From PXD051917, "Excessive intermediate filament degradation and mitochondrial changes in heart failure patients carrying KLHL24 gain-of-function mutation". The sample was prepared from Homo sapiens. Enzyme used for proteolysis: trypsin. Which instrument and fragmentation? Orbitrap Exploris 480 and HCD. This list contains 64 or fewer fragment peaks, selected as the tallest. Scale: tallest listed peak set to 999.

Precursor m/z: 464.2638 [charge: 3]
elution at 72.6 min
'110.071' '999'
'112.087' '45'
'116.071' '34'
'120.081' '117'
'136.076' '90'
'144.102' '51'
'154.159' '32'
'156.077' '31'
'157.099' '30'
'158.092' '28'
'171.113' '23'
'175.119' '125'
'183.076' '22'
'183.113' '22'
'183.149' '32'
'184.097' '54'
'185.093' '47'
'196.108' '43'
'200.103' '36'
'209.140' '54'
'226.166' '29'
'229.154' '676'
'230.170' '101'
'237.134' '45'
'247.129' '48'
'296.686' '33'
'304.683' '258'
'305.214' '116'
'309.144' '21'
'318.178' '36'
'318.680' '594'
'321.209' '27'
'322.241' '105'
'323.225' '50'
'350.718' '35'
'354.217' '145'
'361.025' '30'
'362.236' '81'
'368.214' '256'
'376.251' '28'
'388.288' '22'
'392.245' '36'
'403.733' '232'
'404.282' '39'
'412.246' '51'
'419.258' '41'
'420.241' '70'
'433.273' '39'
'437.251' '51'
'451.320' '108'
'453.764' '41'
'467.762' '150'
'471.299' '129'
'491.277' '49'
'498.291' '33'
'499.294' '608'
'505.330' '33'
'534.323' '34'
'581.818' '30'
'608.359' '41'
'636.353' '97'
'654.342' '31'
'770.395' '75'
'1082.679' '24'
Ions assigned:
y2+	229.154
b1+	362.236
b2+	499.294
b3+	636.353
b3++	318.680
b4++	368.214
b5++	403.733
b6++	467.762
b8++	581.818
a2+	471.299
a3+	608.359
internal VA	171.113
internal AQ	200.103
internal HV-CO	209.140
internal HV	237.134
imm H	110.071
intact tag	305.214
Ranking: {"[TMTpro]-GHHVAQLDPL": "confident"}
Mods: a TMTpro tag on the N-terminus | Monoisotopic mass: 1389.7689 Da | Backbone bonds with an ion: 7 of 9 | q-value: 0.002 | Cleavage: one end was not made by the enzyme | Stretches of unproven order: L7-D8, P9-L10